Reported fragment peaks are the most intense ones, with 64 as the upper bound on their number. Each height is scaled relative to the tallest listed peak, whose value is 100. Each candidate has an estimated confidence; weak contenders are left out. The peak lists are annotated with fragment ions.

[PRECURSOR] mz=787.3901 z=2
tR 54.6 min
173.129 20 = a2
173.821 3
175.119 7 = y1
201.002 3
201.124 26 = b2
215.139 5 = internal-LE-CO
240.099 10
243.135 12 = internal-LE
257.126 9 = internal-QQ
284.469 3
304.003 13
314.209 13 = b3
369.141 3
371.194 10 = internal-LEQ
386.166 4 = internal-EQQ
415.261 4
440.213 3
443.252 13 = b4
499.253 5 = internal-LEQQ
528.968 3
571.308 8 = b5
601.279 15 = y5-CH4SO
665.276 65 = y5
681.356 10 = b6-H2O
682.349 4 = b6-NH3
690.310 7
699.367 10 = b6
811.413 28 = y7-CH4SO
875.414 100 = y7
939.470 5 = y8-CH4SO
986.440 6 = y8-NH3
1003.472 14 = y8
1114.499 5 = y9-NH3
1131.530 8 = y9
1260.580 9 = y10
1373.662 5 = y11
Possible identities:
1. TVLEQQPIPMM(ox)DR, 0.55
2. TVLEQQPIPM(ox)MDR, 0.45
Observed mass: 1572.766 Da

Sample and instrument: Organism: Danio rerio. Outer segments isolated from dissected retinae, sucrose gradient enrichment, iST kit digestion (trypsin), iRT spike-in; nanoLC C18 (M-Class) on Q Exactive HF-X, DDA top20 HCD, label-free quantification. Sample conditions: material: photoreceptor outer segments (retina); genotype: wild type sibling; time: adult, 5 months; extract: sucrose gradient enriched outer segments. Proteolysis: trypsin. Acquired with HCD fragmentation.